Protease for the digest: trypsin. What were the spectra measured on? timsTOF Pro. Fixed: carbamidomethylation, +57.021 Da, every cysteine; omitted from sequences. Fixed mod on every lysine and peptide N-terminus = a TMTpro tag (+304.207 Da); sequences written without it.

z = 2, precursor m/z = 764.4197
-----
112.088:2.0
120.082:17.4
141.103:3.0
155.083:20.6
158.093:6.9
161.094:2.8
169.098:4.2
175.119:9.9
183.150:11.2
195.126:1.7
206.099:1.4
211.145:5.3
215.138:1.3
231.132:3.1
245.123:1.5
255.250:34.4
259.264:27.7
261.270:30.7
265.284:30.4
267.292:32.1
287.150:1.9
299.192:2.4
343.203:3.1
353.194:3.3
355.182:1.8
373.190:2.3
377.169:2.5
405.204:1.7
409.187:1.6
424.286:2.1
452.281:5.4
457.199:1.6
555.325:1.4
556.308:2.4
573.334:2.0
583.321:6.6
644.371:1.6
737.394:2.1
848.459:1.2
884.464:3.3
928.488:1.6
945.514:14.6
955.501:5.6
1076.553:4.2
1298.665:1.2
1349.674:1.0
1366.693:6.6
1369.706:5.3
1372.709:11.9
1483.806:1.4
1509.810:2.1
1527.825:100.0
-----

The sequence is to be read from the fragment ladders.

The precursor sits at m/z 764.4197 with charge 2+, so the neutral mass is 1526.825 Da.

y ladder, read from the C-terminal end, beginning with water plus a proton (19.018):
y1 175.119: +156.101 = R
y? 573.334: +398.215 = residues left unassigned
y? 644.371: +71.037 = A
y? 848.459: +204.088 = a gap (could be F + G, in either order)
y? 945.514: +97.055 = P
y? 1076.553: +131.039 = M
From the final y ion to the whole peptide (MH+): 451.28 = F with the terminal +304.21

b ladder, read from the N-terminal end, beginning with a proton (1.007):
b1 452.281: +451.274 = F with the terminal +304.21
b2 583.321: +131.040 = M
b4 737.394: +154.073 = a gap (could be G + P, in either order)
b5 884.464: +147.070 = F
b6 955.501: +71.037 = A

b 737.394 plus y 848.459 differs from the neutral mass plus two protons by 57.01 = G

From these steps alone: FMPGFA(398.215 Da)R.

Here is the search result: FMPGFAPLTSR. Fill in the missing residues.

- PLTS: calculated 398.217, observed 398.215
Peptide mass: 1526.824 Da (calculated).

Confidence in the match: 99%
Ion assignments:
ion	m/z
y1 +R	175.119
y5	573.334
y6 +A	644.371
y8 +GF	848.459
y9 +P	945.514
y10 +M	1076.553
b1 +F	452.281
b2 +M	583.321
b4 +PG	737.394
b5 +F	884.464
b6 +A	955.501
y1-17	158.093
y2-17	245.123
y5-17	556.308
y9-17	928.488
a1	424.286
a2	555.325
precursor	1527.825
imm R-17	112.088
imm F	120.082